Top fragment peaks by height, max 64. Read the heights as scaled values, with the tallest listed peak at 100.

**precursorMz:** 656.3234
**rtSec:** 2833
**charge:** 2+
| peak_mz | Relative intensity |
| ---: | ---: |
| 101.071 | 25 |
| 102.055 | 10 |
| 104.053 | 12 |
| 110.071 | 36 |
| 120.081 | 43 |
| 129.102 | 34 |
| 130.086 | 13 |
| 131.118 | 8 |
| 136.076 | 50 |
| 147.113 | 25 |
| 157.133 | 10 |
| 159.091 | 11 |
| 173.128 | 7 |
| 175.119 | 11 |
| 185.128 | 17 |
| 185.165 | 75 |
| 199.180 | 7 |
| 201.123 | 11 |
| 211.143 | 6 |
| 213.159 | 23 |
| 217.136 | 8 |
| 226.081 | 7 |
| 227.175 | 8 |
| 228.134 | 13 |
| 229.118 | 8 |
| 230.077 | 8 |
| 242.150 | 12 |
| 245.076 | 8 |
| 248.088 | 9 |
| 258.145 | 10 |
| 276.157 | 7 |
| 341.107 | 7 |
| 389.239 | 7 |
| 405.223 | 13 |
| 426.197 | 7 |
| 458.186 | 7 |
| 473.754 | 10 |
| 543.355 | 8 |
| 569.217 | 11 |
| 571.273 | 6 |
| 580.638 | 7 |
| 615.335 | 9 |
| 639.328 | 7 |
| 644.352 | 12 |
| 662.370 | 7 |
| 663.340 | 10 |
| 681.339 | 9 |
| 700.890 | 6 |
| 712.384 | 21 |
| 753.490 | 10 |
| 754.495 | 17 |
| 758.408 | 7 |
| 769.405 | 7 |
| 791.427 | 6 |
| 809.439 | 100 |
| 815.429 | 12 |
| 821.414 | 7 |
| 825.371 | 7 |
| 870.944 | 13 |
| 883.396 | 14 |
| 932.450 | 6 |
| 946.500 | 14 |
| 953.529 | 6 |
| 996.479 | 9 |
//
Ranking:
  LAMLDEYGMLR - 0.75
What each peak is:
136.076,Y immonium
185.128,b2
883.396,y7
104.053,M immonium
175.119,y1
102.055,E immonium
157.133,a2
996.479,y8
639.328,y5

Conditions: Organism of origin: Arabidopsis thaliana. The sample: material: anthers; time: flower stage 12-15; genotype: QQS overexpression (35S:QQS-Flag); extract: anti-FLAG immunoprecipitation. Digest: trypsin. Acquisition: HCD on LTQ.